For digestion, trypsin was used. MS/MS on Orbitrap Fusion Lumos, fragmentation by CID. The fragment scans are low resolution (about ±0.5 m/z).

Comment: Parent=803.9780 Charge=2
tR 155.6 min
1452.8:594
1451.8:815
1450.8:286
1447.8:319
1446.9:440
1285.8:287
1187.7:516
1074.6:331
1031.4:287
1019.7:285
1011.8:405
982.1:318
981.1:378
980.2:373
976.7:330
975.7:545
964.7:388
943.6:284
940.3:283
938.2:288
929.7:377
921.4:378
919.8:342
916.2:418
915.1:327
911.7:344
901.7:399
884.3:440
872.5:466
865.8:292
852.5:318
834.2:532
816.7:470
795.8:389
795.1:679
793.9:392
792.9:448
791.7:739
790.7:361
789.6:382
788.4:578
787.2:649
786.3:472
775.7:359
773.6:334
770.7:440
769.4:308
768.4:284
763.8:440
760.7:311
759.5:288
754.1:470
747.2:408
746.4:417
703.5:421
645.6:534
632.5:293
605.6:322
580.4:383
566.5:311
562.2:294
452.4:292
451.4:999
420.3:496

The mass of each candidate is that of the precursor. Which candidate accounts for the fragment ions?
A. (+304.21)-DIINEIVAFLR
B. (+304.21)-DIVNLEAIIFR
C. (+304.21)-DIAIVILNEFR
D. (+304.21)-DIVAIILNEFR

D - (+304.21)-DIVAIILNEFR. Looking at matched b and y ions, we get 5 for A, 7 for B, 8 for C and 11 for D.

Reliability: 99%
Peak identities: 420.3 b1 | 451.4 y3 | 452.4 y3 isotope | 632.5 b3 | 703.5 b4 | 791.7 y6 | 795.1 precursor-H2O++ | 816.7 b5 | 929.7 b6 | 975.7 y8 | 976.7 y8 isotope | 1074.6 y9 | 1187.7 y10 | 1285.8 b9